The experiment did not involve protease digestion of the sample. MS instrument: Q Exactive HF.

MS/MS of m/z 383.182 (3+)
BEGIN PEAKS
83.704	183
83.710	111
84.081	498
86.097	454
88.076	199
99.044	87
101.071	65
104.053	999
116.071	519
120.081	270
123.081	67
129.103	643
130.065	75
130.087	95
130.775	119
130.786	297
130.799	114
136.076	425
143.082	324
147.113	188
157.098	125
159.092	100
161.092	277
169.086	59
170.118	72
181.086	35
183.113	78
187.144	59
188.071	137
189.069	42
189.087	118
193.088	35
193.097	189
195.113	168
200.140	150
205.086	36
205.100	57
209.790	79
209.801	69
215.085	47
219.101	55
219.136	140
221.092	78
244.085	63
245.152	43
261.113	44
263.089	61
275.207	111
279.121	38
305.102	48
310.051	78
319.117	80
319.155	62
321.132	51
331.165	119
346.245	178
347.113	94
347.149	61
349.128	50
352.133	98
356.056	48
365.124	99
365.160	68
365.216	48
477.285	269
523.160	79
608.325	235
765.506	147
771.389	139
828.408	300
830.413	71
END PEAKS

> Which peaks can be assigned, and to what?
immonium K-NH3 (84.081) | immonium M (104.053) | y1-H2O (129.103) | y1-NH3 (130.087) | immonium Y (136.076) | y1 (147.113) | a2 (161.092) | b2 (189.087) | y2 (275.207) | y3 (346.245) | int(MGY) (352.133) | y4 (477.285) | y5 (608.325) | y6 (771.389) | y7 (828.408)

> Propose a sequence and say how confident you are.
STMGYMMAKK
Confidence in the match: almost certain, 99%

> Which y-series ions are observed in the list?
y1, y2, y3, y4, y5, y6 and y7.

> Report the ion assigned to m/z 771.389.
The identity of the m/z 771.389 peak is y6: the last 6 residues (YMMAKK), charge 1+.

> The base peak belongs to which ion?
You are looking at immonium M at m/z 104.053, which corresponds to the immonium ion of methionine.

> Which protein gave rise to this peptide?
Heat shock protein HSP 90-beta (HSP90AB1, P08238), residues 615 to 624 (not unique: other genes encoding it, 1).